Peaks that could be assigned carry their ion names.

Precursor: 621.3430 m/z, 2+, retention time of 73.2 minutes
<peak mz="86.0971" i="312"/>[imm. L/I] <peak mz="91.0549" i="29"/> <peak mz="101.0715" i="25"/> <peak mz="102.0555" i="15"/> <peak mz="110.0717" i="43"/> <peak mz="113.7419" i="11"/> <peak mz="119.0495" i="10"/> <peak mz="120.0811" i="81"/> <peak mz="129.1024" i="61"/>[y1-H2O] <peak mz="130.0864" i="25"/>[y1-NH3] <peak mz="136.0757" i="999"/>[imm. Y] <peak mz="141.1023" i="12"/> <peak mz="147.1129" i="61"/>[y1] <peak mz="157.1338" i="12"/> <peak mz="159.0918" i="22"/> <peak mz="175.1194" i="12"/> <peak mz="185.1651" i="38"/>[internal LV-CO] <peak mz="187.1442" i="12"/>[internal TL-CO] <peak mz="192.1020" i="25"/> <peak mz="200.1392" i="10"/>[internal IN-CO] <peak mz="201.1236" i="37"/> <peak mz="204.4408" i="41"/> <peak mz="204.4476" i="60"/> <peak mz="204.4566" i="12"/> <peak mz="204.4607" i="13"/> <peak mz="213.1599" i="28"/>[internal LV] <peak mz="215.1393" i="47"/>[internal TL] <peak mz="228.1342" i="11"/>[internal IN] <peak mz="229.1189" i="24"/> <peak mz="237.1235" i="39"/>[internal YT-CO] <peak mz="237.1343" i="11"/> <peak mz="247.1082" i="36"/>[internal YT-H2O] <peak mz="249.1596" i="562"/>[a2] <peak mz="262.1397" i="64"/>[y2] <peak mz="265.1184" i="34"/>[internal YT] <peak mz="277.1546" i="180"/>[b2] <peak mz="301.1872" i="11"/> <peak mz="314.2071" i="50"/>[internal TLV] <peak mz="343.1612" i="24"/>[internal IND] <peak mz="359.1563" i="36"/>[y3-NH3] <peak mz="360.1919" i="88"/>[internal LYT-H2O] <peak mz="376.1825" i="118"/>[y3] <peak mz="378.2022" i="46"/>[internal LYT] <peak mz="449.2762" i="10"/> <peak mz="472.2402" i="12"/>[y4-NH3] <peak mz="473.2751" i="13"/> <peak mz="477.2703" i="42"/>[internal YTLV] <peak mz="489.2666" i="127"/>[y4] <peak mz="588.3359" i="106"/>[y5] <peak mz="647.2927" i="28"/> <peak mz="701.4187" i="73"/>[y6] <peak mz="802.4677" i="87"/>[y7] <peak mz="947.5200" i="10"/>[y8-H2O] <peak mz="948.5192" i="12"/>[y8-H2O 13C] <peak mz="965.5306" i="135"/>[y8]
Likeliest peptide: YLYTLVINDK - 0.99
Modified residues: none
Formula: C59H92N12O17
Theoretical neutral mass: 1240.6703 Da
Share of listed intensity explained: 86%
Cleavages seen: 8 of 9
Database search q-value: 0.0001

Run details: The proteins were cleaved with trypsin. Acquisition was done on Q Exactive.